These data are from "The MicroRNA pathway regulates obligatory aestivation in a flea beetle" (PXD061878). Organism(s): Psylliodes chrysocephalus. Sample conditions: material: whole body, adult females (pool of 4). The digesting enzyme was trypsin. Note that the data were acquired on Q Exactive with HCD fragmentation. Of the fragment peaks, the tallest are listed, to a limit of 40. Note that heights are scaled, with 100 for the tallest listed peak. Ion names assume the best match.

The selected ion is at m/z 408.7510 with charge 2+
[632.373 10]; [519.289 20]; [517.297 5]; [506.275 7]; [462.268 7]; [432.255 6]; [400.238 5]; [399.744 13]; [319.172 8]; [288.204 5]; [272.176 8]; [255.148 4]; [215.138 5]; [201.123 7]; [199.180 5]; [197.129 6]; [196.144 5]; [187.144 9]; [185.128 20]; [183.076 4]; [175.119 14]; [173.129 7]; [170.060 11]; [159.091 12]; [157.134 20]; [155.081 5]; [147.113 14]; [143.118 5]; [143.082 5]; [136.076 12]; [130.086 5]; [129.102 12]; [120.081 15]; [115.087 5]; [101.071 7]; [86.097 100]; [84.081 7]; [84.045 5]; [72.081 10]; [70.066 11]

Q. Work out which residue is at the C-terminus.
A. That is arginine (R).

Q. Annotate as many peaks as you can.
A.
  86.097 Imm-L/I
  157.134 a2
  173.129 int IS-CO
  175.119 y1
  185.128 b2
  201.123 int IS
  319.172 y3
  399.744 parent-H2O(2+)
  400.238 parent-NH3(2+)
  432.255 y4
  519.289 y5
  632.373 y6

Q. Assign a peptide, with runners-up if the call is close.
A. {"LAISIGSR": "99%"}

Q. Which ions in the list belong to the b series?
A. b2.

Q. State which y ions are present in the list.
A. y1, y3, y4, y5 and y6.